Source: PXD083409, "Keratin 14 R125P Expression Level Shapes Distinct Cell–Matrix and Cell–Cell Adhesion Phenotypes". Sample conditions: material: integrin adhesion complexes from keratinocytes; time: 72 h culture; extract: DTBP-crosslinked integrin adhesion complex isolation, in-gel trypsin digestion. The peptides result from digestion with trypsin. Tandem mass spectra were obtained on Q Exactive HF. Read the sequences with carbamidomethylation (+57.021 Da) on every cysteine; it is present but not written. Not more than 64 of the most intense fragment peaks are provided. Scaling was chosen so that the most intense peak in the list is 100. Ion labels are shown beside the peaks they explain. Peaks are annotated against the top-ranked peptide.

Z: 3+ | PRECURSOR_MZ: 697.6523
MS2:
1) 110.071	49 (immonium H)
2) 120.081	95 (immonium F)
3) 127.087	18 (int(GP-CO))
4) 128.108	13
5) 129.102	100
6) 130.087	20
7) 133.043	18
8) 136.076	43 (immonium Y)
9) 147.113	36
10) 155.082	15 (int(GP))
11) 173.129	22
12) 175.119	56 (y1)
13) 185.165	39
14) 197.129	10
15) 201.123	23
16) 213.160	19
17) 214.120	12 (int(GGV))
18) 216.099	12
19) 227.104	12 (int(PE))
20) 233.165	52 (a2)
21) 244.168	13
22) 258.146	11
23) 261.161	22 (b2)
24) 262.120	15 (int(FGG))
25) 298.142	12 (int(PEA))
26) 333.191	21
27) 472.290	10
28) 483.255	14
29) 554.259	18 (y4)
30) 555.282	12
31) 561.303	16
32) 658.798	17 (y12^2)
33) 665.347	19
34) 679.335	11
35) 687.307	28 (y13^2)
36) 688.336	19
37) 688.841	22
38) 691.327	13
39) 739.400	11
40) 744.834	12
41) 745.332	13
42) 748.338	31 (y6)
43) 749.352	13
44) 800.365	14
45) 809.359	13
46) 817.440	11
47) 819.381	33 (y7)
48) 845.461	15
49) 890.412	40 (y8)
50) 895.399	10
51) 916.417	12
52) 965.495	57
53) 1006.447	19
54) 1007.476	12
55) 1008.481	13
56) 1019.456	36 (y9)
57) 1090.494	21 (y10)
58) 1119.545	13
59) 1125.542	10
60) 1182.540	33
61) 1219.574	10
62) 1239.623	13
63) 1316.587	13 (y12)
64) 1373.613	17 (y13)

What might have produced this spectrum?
{"IFGGVEDGPEAEAAGHTYDR": 0.99}

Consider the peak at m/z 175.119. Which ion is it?
m/z 175.119: y1, the last residue (R), charge 1+.

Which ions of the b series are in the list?
b2.

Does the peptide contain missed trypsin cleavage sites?
None were missed.

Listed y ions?
y1, y4, y6, y7, y8, y9, y10, y12 and y13.